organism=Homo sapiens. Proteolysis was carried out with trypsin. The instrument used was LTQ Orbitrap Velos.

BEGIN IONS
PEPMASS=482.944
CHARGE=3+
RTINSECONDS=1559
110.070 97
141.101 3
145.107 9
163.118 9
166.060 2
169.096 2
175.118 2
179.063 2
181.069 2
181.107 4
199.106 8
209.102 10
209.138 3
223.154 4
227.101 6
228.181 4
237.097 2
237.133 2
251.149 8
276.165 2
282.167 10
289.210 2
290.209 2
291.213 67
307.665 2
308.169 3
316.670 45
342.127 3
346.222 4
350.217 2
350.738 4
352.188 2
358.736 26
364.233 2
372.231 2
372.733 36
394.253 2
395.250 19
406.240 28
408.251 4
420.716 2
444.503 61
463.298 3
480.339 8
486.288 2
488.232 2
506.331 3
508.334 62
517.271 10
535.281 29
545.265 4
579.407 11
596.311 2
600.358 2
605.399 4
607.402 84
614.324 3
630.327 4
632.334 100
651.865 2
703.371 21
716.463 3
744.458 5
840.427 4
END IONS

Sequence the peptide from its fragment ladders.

The precursor is at m/z 482.944, its charge is 3+, and its neutral mass is 1445.810 Da.

From the C-terminus, the y series, with water plus one proton (19.018) as its origin:
y1 291.213: +272.195 = K(+144.10)
y2 406.240: +115.027 = D
y3 535.281: +129.041 = E
y4 632.334: +97.053 = P
y5 703.371: +71.037 = A
y6 840.427: +137.056 = H
The whole peptide (MH+) lies 606.39 above the last y ion, matching a stretch of undetermined residues

In the b series, reading runs from the N-terminus and begins at a proton (1.007):
b1 282.167: +281.160 = H with the terminal +144.10
b2 395.250: +113.083 = L/I
b3 508.334: +113.084 = L/I
b4 607.402: +99.068 = V
b5 744.458: +137.056 = H

Match = (itraq4)-HLLVHAPEDK(itraq4), mass (calc.) = 1445.823 Da. Caveat: nothing in these steps tells L from I.

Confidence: 99%
Ion assignments:
m/z 291.213: y1
m/z 406.240: y2
m/z 535.281: y3
m/z 632.334: y4
m/z 316.670: y4^2
m/z 703.371: y5
m/z 352.188: y5^2
m/z 840.427: y6
m/z 420.716: y6^2
m/z 282.167: b1
m/z 395.250: b2
m/z 508.334: b3
m/z 607.402: b4
m/z 744.458: b5
m/z 372.733: b5^2
m/z 408.251: b6^2
m/z 517.271: y3-H2O
m/z 614.324: y4-H2O
m/z 307.665: y4-H2O^2
m/z 480.339: a3
m/z 579.407: a4
m/z 716.463: a5
m/z 141.101: int AP-CO
m/z 169.096: int AP
m/z 181.107: int HA-CO
m/z 199.106: int PE-CO
m/z 209.102: int HA
m/z 209.138: int VH-CO
m/z 227.101: int PE
m/z 237.133: int VH
m/z 308.169: int VHA
m/z 342.127: int PED
m/z 350.217: int LVH
m/z 463.298: int LLVH
m/z 110.070: immonium H
m/z 145.107: intact tag